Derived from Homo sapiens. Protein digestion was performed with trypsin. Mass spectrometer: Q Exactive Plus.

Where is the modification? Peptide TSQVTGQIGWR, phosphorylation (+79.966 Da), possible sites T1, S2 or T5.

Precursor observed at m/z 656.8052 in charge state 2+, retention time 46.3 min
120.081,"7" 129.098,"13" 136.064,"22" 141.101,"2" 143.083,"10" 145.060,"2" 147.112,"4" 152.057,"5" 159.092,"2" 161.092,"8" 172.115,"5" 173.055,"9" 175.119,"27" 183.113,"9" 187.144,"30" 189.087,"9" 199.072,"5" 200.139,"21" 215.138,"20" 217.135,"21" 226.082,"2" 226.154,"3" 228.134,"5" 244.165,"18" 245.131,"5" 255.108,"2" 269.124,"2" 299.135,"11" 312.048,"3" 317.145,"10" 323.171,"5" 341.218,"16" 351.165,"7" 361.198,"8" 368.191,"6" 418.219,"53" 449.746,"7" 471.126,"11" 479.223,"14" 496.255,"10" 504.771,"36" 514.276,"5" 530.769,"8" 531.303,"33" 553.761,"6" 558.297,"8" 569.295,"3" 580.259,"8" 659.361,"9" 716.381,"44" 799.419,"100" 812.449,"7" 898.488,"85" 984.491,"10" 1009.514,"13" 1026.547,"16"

The site is T5: TSQVT[Phospho]GQIGWR. Evidence: b2+ at 189.087 and b3+ at 317.145. Fits T5. Does not fit S2. The ions b2+ at 189.087 and b3+ at 317.145 fit T5 and not T1.

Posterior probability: 99%
Ions assigned:
| m/z | ion |
|---|---|
| 159.09 | imm. W |
| 161.09 | a2+ |
| 175.12 | y1+ |
| 189.09 | b2+ |
| 200.14 | internal QV-CO |
| 228.13 | internal QV |
| 299.14 | b3-H2O+ |
| 317.15 | b3+ |
| 361.20 | y2+ |
| 418.22 | y3+ |
| 449.75 | y8-H3PO4++ |
| 514.28 | y4-NH3+ |
| 531.30 | y4+ |
| 553.76 | y9-H2O++ |
| 659.36 | y5+ |
| 716.38 | y6+ |
| 799.42 | y7-H3PO4+ |
| 898.49 | y8-H3PO4+ |
| 1026.55 | y9-H3PO4+ |